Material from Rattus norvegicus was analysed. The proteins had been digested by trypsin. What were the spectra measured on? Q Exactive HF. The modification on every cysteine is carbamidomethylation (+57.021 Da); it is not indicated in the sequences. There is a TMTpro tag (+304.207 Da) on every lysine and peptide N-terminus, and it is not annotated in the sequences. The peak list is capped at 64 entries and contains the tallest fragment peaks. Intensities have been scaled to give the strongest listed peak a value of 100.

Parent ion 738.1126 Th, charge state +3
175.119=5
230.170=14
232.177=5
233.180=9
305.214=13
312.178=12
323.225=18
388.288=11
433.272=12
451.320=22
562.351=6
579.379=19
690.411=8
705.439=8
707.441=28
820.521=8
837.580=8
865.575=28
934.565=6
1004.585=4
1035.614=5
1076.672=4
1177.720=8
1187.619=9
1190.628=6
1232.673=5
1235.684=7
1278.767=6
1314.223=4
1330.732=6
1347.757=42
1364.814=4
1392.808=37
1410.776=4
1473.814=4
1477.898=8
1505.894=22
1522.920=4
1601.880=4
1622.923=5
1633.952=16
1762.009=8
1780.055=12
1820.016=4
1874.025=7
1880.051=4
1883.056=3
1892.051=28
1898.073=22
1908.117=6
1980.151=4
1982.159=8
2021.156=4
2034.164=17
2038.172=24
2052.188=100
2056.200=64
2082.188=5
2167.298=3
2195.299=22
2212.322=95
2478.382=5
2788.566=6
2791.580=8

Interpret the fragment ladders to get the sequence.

With a charge of 3+, the precursor at m/z 738.1126 amounts to 2211.316 Da as a neutral molecule.

Series: y; read from: C-terminus; start: water plus a proton (19.018):
y1 451.320: +432.302 = K(+304.21)
y2 579.379: +128.059 = Q
y3 707.441: +128.062 = Q
y4 820.521: +113.080 = L/I
y5 934.565: +114.044 = N
y6 1035.614: +101.049 = T
y? 1347.757: +312.143 = an unassigned stretch
y? 1780.055: +432.298 = K(+304.21)
From the end of the y ladder to the whole peptide (MH+): 432.27 = Q with the terminal +304.21

Here is the b series, read from the N-terminus and starting from a proton (1.007):
b1 433.272: +432.265 = Q with the terminal +304.21
b2 865.575: +432.303 = K(+304.21)
b? 1076.672: +211.097 = maybe N + P; order not shown
b? 1177.720: +101.048 = T
b? 1278.767: +101.047 = T
b? 1392.808: +114.041 = N
b? 1505.894: +113.086 = L/I
b? 1633.952: +128.058 = Q
b? 1762.009: +128.057 = Q
Mass difference, last b ion to MH+ minus H2O: 432.30 = K(+304.21)

These singly charged ions give only part of the sequence: QK<211.097>TTNLQQK. L is written for L/I.

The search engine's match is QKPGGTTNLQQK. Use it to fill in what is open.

The gap of 211.097 is PGG, calculated 211.096.
Total: 2211.316 Da calculated, 2211.316 Da from the precursor.

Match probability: 99%
Assigned peaks: 305.21 is whole tag, 433.27 is b1, 451.32 is y1, 562.35 is y2-NH3, 579.38 is y2, 690.41 is y3-NH3, 707.44 is y3, 820.52 is y4, 837.58 is a2, 865.58 is b2, 934.57 is y5, 1035.61 is y6, 1076.67 is b5, 1177.72 is b6, 1278.77 is b7, 1330.73 is y10-NH3, 1347.76 is y10, 1364.81 is a8, 1392.81 is b8, 1477.90 is a9, 1505.89 is b9, 1633.95 is b10, 1762.01 is b11, 1780.06 is y11, 2212.32 is prec